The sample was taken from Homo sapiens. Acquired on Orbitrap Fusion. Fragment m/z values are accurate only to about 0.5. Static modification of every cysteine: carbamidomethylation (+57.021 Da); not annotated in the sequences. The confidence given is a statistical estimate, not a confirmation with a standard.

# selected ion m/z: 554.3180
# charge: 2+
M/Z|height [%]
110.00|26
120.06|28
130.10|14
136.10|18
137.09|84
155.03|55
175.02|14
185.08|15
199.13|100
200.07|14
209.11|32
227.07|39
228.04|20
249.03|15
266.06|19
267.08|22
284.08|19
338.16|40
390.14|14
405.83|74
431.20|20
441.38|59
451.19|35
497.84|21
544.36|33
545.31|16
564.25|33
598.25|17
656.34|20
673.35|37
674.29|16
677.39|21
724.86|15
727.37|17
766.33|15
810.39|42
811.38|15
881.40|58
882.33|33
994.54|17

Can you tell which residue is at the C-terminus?
Lysine, written K.

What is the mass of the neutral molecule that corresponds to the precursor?
1106.621 Da [(m/z − 1.00728) × 2].

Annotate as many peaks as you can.
y1 = 155.03, y2 = 284.08, y3 = 431.20, y4 = 544.36, y5 = 673.35, y6 = 810.39, y6^2+ = 405.83, y7 = 881.40, y7^2+ = 441.38, y8 = 994.54, y8^2+ = 497.84, b2 = 227.07, b5 = 564.25, b6 = 677.39, y1-H2O = 137.09, y2-H2O = 266.06, y2-NH3 = 267.08, y5-NH3 = 656.34, b2-H2O = 209.11, a2 = 199.13, Imm-H = 110.00, Imm-F = 120.06, y5 M+1 = 674.29, y6 M+1 = 811.38, y7 M+1 = 882.33

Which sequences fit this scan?
* LLAHEIFEK[Label:13C(6)15N(2)] (99%)

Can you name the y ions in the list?
y1, y2, y3, y4, y5, y6, y7 and y8.

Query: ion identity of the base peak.
The ion a2 accounts for m/z 199.13: the first 2 residues (LL), charge 1+, minus CO.